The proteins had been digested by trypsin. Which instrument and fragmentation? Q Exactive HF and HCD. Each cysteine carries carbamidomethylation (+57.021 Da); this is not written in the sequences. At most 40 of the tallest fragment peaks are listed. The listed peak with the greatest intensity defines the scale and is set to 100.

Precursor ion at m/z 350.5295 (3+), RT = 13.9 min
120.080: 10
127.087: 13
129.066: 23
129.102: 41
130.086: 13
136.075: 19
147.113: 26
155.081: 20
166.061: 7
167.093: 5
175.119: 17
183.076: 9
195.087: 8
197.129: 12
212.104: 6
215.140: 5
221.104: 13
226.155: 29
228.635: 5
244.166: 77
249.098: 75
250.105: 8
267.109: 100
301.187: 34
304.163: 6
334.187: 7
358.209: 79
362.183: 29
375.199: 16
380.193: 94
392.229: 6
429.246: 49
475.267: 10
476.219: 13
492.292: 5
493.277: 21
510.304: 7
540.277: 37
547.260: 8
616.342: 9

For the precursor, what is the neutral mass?
Evaluating 3 × (m/z − 1.00728) gives 1048.567 Da.

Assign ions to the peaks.
y1 +K = 147.113; y2 +P = 244.166; y3 +G = 301.187; y4 +G = 358.209; y5 +A = 429.246; b2 +EH = 267.109; b3 +I = 380.193; b4 +L = 493.277; b7 2+ +QAG = 375.199; y1-H2O = 129.102; y1-NH3 = 130.086; y2-H2O = 226.155; y6-NH3 = 540.277; b2-H2O = 249.098; b3-H2O = 362.183; b4-H2O = 475.267; internal-GP-CO = 127.087; internal-AG = 129.066; internal-GP = 155.081; internal-GGP = 212.104; internal-HILQ = 492.292

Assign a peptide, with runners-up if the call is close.
EHILQAGGPK - very strong

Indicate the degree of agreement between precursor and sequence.
Theoretical m/z = 350.5295, thus error = +0.1 ppm.

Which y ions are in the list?
y1, y2, y3, y4 and y5.

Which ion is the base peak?
For m/z 267.109, the assignment is b2: the first 2 residues (EH), charge 1+.

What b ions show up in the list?
b2, b3, b4 and b7.